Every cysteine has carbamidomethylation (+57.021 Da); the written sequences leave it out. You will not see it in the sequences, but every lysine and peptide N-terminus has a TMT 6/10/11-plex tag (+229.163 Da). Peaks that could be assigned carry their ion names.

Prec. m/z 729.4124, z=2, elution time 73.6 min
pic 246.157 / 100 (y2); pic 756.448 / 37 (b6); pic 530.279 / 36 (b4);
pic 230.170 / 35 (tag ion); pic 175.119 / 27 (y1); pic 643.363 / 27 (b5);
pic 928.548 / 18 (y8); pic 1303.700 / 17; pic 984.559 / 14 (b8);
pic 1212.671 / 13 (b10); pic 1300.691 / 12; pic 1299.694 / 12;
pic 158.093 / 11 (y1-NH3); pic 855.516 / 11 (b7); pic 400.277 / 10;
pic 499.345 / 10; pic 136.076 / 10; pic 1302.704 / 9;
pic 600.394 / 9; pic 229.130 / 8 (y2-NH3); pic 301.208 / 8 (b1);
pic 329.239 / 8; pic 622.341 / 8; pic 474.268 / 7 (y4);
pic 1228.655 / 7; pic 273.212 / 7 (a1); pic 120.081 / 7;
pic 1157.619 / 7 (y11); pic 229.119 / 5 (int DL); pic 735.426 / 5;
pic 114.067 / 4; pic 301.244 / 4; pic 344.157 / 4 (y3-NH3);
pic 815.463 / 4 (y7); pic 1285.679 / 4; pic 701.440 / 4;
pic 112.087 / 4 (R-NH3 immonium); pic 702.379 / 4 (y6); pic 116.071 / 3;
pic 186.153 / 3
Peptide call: AGGDLLVELDAR
Certainty: confident
Molecular formula: C60[13C]4H109N16[15N]O21 | Calculated mass: 1456.8088 Da | Explained intensity: 73% | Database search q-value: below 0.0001 | Precursor neutral mass: 1456.810 Da

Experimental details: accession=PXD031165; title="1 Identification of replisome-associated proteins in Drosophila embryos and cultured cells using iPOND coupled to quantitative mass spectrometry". Material from Drosophila melanogaster was analysed. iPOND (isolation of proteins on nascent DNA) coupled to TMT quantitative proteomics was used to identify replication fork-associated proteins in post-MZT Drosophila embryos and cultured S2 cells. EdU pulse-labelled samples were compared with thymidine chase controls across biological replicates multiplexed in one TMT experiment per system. EdU pulse (about 10 min) or thymidine chase (30 min), formaldehyde fixation, click biotinylation, streptavidin capture; trypsin digestion, TMT10plex labelling, MudPIT LC-MS/MS on Exploris 480 (embryos) or Q Exactive HF (S2 cells), Proteome Discoverer search results. Recorded for this sample: extract: iPOND streptavidin pull-down of EdU-labelled nascent chromatin; multiplexed conditions: EdU pulse and thymidine chase replicates. Protein cleavage by trypsin. The spectra were recorded with HCD fragmentation.